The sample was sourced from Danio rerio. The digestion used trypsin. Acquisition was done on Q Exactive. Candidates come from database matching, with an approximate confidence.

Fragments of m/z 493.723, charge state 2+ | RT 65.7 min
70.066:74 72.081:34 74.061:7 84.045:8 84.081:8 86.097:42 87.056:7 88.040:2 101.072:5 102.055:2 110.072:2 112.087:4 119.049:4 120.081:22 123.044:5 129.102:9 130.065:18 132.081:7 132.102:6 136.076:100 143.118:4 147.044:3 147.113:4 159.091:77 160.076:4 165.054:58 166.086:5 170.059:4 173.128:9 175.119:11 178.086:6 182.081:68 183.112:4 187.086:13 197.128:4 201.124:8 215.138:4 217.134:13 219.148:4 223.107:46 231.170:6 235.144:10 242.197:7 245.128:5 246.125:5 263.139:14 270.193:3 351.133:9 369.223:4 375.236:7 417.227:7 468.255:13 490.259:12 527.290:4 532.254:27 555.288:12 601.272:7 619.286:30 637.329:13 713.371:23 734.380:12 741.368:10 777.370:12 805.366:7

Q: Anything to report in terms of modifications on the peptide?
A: Yes. Reportable: oxidation on M3.

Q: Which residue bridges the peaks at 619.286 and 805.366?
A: Gap: 186.080 | Match: tryptophan (W) | Residue mass: 186.079

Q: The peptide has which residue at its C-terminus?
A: It is tyrosine (Y).

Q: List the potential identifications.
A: RIM(+15.99)DSWY
Est. probability: 95%
Other candidates: none in contention

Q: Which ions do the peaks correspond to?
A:
182.081 y1
270.193 b2
417.227 b3
532.254 b4
619.286 b5
805.366 b6
468.255 b4-CH4SO
555.288 b5-CH4SO
601.272 b5-H2O
741.368 b6-CH4SO
242.197 a2
777.370 a6
86.097 imm L/I
88.040 imm D
112.087 imm R-NH3
136.076 imm Y
159.091 imm W